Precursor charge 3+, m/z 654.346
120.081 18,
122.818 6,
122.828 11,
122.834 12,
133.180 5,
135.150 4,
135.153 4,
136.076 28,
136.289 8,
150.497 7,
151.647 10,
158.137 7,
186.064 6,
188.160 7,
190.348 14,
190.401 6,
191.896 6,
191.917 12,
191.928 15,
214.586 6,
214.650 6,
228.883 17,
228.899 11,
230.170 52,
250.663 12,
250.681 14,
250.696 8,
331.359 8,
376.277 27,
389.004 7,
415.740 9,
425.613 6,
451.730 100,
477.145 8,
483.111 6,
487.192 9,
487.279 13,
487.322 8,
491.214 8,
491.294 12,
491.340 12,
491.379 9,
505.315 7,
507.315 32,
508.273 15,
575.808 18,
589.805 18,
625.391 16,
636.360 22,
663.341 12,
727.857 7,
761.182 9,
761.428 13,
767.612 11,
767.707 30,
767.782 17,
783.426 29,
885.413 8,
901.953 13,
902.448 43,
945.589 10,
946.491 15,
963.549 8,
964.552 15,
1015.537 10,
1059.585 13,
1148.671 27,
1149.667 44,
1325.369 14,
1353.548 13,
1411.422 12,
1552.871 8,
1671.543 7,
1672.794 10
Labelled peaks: 376.277 = y1+ +K(tmt), 507.315 = y2+ +M, 636.360 = y3+ +E, 783.426 = y4+ +F, 946.491 = y5+ +Y, 1059.585 = y6+ +L, 487.322 = b2+ +(tmt)-TR, 902.448 = b6+, 451.730 = b6++, 1015.537 = b7+ +L, 508.273 = b7++, 589.805 = b8++ +Y, 663.341 = b9++ +F, 727.857 = b10++ +E, 120.081 = imm F, 136.076 = imm Y, 230.170 = whole tag
Top candidate: (tmt)-TREGNDLYFEMK(tmt) (secure)
Modified residues: a TMT 6/10/11-plex tag on the N-terminus and a TMT 6/10/11-plex tag on K12; Backbone bonds with an ion: 7 of 11; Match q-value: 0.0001; From protein: ATP synthase subunit beta (atpD, A0A171J9P8); Location: 189-200; Organism: Lacticaseibacillus rhamnosus; Measured neutral mass: 1960.016 Da; Stretches of unproven order: T1-R2, E3-D6

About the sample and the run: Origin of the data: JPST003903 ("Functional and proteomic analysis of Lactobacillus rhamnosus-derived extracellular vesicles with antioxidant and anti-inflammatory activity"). Sampled organism(s): Lacticaseibacillus rhamnosus. Conditions of this sample: strain: BS-Pro-8 (KCTC 15876BP); material: bacterial vesicles (extracellular vesicles and cell-derived vesicles, pooled); method: TMT 6-plex, nano-LC C18, Orbitrap Exploris 480; tmt channels: extracellular vesicles and cell-derived vesicles. Enzyme used for proteolysis: trypsin. The fragments were produced by HCD.